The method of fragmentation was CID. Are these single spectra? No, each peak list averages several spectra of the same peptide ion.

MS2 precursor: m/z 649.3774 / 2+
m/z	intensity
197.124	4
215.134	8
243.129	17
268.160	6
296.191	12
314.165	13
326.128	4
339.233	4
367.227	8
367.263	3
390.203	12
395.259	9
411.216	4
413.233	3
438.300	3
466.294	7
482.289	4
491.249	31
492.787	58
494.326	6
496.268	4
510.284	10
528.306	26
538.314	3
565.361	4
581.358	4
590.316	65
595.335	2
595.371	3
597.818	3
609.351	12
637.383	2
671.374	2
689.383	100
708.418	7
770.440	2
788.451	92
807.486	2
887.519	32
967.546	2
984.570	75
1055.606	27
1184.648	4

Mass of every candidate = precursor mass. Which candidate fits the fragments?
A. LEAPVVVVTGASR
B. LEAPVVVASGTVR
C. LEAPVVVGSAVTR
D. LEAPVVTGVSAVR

Result: A, LEAPVVVVTGASR. Matches among the b and y ions: 18 for A, 15 for B, 15 for C and 13 for D.

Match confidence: confident, 99%
Fragment matches:
m/z 197.124: internal-PV
m/z 215.134: a2
m/z 243.129: b2
m/z 268.160: internal-APV
m/z 296.191: internal-PVV
m/z 314.165: b3
m/z 367.227: internal-APVV
m/z 390.203: y4
m/z 395.259: internal-PVVV
m/z 411.216: b4
m/z 482.289: a5
m/z 491.249: y5
m/z 492.787: y10++
m/z 494.326: internal-PVVVV
m/z 510.284: b5
m/z 528.306: y11++
m/z 581.358: a6
m/z 590.316: y6
m/z 595.371: internal-PVVVVT
m/z 609.351: b6
m/z 671.374: y7-H2O
m/z 689.383: y7
m/z 708.418: b7
m/z 770.440: y8-H2O
m/z 788.451: y8
m/z 807.486: b8
m/z 887.519: y9
m/z 967.546: y10-NH3
m/z 984.570: y10
m/z 1055.606: y11
m/z 1184.648: y12